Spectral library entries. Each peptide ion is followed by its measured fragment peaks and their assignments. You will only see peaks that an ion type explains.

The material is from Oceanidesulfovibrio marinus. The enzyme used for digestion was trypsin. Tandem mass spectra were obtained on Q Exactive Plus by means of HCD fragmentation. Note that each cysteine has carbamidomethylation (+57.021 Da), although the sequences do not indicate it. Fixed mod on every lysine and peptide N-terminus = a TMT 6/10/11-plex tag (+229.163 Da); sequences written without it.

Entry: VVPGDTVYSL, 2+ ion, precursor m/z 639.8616
132.1019	113	y1
136.0757	999	Y immonium
201.1235	64	y2-18
219.1340	398	y2
223.1077	161	int. YS-28
230.1703	109	intact tag
251.1025	260	int. YS
270.1083	41	int. PGD
329.2383	134	b1
364.1860	70	y3-18
382.1965	57	y3
428.3069	531	b2
582.3806	34	b4
697.4083	240	b5
780.4459	228	b6-18
798.4564	500	b6
869.5302	65	a7
879.5131	45	b7-18
897.5248	399	b7
1060.5878	43	b8
Chance of being right: 99%